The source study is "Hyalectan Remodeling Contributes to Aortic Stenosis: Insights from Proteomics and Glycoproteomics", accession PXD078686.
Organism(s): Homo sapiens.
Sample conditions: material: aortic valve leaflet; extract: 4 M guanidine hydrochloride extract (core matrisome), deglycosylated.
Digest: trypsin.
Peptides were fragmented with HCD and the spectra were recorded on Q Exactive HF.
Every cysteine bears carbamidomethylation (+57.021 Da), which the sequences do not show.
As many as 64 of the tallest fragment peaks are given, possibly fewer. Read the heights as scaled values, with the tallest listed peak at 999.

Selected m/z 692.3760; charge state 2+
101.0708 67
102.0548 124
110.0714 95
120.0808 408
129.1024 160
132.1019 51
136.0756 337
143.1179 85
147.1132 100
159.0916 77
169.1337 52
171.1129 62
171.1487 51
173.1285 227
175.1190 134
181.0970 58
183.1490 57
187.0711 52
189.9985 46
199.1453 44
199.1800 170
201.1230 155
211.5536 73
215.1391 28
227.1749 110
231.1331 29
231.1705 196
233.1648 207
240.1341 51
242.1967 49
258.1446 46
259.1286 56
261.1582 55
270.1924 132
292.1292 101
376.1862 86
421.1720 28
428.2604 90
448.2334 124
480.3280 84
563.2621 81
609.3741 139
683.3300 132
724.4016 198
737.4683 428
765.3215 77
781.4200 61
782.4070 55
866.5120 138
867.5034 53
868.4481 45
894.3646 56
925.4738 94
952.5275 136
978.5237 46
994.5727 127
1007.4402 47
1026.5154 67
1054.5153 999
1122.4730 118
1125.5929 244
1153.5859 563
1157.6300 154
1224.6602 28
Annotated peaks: 132.1019 [y1+ +L] | 231.1705 [y2+ +V] | 270.1924 [b2+ +RI] | 480.3280 [b4+ +PI] | 609.3741 [b5+ +E] | 724.4016 [b6+ +D] | 781.4200 [b7+ +G] | 868.4481 [b8+ +S] | 925.4738 [b9+ +G] | 1054.5153 [b10+ +E] | 1153.5859 [b11+ +V] | 242.1967 [a2+] | 1026.5154 [a10+] | 1125.5929 [a11+] | 102.0548 [immonium E]
Peptide call: RIPIEDGSGEVVL
How sure: 99%
Mods: none | Formula: C60H102N16O21 | Monoisotopic mass: 1382.7405 Da | Intensity explained: 37% | Bond coverage: 10 of 12 | Protein match: Complement C3 (C3, P01024) | Termini: one end was not made by the enzyme